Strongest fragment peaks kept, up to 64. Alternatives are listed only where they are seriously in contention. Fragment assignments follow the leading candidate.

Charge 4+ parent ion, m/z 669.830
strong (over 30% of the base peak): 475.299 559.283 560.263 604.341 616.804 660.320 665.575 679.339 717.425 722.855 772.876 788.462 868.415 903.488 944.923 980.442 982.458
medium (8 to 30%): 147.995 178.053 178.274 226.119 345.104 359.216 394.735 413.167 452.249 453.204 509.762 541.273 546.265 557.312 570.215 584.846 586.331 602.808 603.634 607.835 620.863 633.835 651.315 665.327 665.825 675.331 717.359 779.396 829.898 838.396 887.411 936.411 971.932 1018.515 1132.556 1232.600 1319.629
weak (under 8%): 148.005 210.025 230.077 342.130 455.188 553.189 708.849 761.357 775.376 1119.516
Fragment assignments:
- 226.119: int(PQ)
- 230.077: int(DN)
- 345.104: int(NDD)
- 359.216: y(6)++
- 394.735: y(7)++
- 452.249: y(8)++
- 455.188: int(PQND)
- 475.299: y(4)
- 509.762: y(9)++
- 541.273: b(5)-H2O
- 559.283: b(5)
- 560.263: b(10)++
- 570.215: int(PQNDD)
- 586.331: y(5)-H2O
- 603.634: y(16)+++
- 604.341: y(5)
- 616.804: b(11)++
- 651.315: b(12)-H2O++
- 660.320: b(12)++
- 665.327: p-H2O++++
- 665.575: p-NH3++++
- 665.825: p-NH3++++ isotope
- 679.339: y(12)++
- 708.849: b(13)++
- 717.425: y(6)
- 722.855: y(13)++
- 772.876: b(14)++
- 779.396: y(14)++
- 788.462: y(7)
- 829.898: b(15)++
- 868.415: b(8)
- 887.411: b(16)++
- 903.488: y(8)
- 936.411: b(17)-NH3++
- 944.923: b(17)++
- 971.932: b(18)-NH3++
- 980.442: b(18)++
- 982.458: b(9)
- 1018.515: y(9)
- 1119.516: b(10)
- 1132.556: y(10)
- 1232.600: b(11)
- 1319.629: b(12)
ID: SRDLSPPDNHLSPQNDDALETRAK
Match confidence: 99%
PTMs: none
Calculated mass: 2675.2899 Da
Matched intensity: 81%
Backbone bonds with an ion: 14 of 23
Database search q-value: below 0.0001

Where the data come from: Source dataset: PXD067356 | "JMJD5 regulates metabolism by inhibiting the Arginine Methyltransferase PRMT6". Species in the dataset: Homo sapiens and Mus musculus. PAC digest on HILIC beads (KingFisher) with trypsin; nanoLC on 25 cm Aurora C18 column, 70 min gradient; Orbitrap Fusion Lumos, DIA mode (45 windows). Sample conditions: genotype: JMJD5 catalytically dead mutant. Proteolysis: trypsin. For these measurements the instrument was Orbitrap Fusion Lumos and fragmentation was done by HCD.